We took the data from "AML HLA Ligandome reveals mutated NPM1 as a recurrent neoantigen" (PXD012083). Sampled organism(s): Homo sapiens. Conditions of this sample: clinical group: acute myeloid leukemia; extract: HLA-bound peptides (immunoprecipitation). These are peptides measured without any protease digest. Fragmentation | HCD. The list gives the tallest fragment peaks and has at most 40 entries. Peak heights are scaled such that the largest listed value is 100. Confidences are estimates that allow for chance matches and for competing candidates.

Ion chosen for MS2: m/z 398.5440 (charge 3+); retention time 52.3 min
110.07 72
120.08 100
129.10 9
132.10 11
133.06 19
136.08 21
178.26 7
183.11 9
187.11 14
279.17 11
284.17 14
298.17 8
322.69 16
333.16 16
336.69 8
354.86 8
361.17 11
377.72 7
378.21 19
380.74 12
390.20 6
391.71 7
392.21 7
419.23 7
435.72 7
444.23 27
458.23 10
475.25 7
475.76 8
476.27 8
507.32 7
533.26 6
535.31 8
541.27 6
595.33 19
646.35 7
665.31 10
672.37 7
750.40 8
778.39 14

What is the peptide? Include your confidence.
{"DQHQRIHFL": 0.99}

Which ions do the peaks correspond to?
[(110.07, "imm(H)"), (120.08, "imm(F)"), (132.10, "y1"), (279.17, "y2"), (333.16, "b5++"), (458.23, "b7++"), (475.76, "y7++"), (535.31, "int(HQRI)"), (665.31, "b5"), (750.40, "a6"), (778.39, "b6")]

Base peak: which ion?
The peak at m/z 120.08 is imm(F): the immonium ion of phenylalanine.